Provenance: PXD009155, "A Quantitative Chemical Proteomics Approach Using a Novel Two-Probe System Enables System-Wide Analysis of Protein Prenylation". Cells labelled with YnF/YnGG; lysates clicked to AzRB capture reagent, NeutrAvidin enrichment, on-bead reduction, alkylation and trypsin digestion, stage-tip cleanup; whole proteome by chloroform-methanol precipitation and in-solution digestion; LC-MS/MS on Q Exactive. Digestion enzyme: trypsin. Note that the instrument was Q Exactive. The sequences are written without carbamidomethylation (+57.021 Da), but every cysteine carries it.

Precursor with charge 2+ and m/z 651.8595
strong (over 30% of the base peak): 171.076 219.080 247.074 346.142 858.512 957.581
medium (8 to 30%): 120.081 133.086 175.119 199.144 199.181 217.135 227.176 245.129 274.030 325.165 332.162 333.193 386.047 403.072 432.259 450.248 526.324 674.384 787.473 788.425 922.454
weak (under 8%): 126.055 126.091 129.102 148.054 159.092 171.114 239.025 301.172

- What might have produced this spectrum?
  DMVVALLEVWK - near certain

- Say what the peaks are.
  129.102: y1-H2O, 159.092: imm W, 171.114: int VA, 199.144: int VV, 199.181: int LL-CO, 219.080: a2, 227.176: int LL, 247.074: b2, 333.193: y2, 346.142: b3, 432.259: y3, 674.384: y5, 787.473: y6, 858.512: y7, 957.581: y8

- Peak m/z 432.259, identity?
  The ion observed at m/z 432.259 is y3. It represents the last 3 residues (VWK), charge 1+.

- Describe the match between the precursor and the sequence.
  A theoretical m/z of 651.8599 puts the error at -0.7 ppm.

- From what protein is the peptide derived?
  Ubiquitin carboxyl-terminal hydrolase 32 (USP32, Q8NFA0, Homo sapiens), residues 291 to 301; it is shared, with other genes numbering 1.

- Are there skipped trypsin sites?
  Count: 0.